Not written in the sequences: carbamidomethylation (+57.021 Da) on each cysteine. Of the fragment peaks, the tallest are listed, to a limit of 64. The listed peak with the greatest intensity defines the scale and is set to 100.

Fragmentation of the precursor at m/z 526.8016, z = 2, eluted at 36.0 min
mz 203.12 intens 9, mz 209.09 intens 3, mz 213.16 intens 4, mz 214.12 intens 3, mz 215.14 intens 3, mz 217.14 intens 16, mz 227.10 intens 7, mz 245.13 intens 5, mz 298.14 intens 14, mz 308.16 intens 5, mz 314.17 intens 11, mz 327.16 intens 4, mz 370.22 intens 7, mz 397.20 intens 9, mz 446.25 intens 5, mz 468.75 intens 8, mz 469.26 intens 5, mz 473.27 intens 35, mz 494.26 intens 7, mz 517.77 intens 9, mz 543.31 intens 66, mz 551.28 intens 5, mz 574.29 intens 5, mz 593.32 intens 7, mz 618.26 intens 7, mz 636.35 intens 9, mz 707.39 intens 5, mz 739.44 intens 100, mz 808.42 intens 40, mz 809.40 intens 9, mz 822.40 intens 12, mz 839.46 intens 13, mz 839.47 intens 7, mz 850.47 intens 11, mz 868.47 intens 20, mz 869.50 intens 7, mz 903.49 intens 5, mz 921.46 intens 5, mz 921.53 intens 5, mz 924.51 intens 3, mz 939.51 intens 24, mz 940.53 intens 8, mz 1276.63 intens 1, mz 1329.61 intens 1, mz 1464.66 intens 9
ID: IAEPVPEAVK
Confidence: very high, 99%
Calculated mass: 1051.5914 Da
Precursor mass error: -2.6 ppm
Matched intensity: 49%
Backbone bonds with an ion: 5 of 9
Peak assignments:
| m/z | ion |
|---|---|
| 739.44 | y7 |
| 543.31 | y5 |
| 939.51 | y9 |
| 868.47 | y8 |
| 314.17 | b3 |
| 850.47 | y8-H2O |
| 397.20 | internal AEPV |
| 370.22 | y7^2 |
| 494.26 | internal PVPEA |
| 227.10 | internal EP |
| 446.25 | y4 |
| 209.09 | internal EP-H2O |

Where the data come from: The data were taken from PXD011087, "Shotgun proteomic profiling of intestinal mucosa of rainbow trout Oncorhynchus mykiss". Source organism: Oncorhynchus mykiss. Posterior intestinal mucosa scraped, pooled from 3 fish, lysed in urea/thiourea/CHAPS buffer, FASP digestion with trypsin/Lys-C, iRT peptides spiked; microflow C18 LC on TripleTOF 5600+, information-dependent acquisition (Top-40) for library, SWATH for quantification. Recorded for this sample: material: posterior intestinal mucosa; treatment: mock exposure (sterile tryptic soya broth); time: 3 days post exposure; extract: FASP tryptic digest. The proteins were cleaved with trypsin. Data were collected on TripleTOF 5600.